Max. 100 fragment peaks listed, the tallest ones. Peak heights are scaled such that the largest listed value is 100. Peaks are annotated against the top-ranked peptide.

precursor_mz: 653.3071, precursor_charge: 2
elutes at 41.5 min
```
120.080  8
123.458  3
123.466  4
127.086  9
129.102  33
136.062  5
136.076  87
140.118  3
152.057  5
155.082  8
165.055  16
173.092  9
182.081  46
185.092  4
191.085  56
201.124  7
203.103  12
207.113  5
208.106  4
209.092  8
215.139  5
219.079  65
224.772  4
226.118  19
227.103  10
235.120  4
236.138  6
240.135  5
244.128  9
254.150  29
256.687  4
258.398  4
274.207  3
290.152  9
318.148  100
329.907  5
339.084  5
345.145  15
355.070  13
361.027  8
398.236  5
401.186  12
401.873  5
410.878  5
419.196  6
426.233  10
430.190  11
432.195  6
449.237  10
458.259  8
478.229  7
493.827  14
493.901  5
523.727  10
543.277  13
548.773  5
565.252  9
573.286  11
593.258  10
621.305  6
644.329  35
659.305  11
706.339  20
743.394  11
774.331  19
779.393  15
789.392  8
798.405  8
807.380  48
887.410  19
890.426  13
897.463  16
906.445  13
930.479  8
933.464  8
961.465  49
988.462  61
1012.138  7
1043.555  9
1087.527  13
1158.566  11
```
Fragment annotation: y1+ +Y (182.081), y2+ +Y (345.145), y5+ +KDA (659.305), y6+ +D (774.331), y7+ +L (887.410), y8+ +T (988.462), y9+ +V (1087.527), y10+ +A (1158.566), b2+ +M[Oxidation]A (219.079), b3+ +V (318.148), b4+ +T (419.196), b8+ (890.426), b9+ +A (961.465), b2-CH4SO+ (155.082), b3-CH4SO+ (254.150), b4-H2O+ (401.186), b9-CH4SO+ (897.463), a2+ (191.085), a3+ (290.152), a9+ (933.464), prec-CH4SO++ (621.305), int(VT) (201.124), int(TL) (215.139), int(DK) (244.128), int(DKDA) (430.190), int(TLDK) (458.259), int(KDAY) (478.229), Y immonium (136.076)
Possible sequences:
  M[Oxidation]AVTLDKDAYY (99%)
Modified residues: oxidation on M1
Chemical formula: C58H88N12O20S
Calculated mass: 1304.5959 Da
Share of listed intensity explained: 58%
Bonds covered: 9 of 10
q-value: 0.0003
Source protein: FACT complex subunit SPT16 (SUPT16H, Q9Y5B9)
Protein positions: 1-11
Precursor neutral mass: 1304.600 Da

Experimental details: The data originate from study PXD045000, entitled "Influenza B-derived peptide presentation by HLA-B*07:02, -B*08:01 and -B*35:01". The sample was taken from Homo sapiens. Sample conditions: strain: C1R.B*35:01; material: B-lymphoblastoid cells; genotype: transfected with HLA-B*35:01; treatment: uninfected; extract: HLA class I peptides immunopurified with W6/32 antibody; fraction: pool 8. A protease was not used on the sample before the peptides were measured. Analysis was carried out on Q Exactive.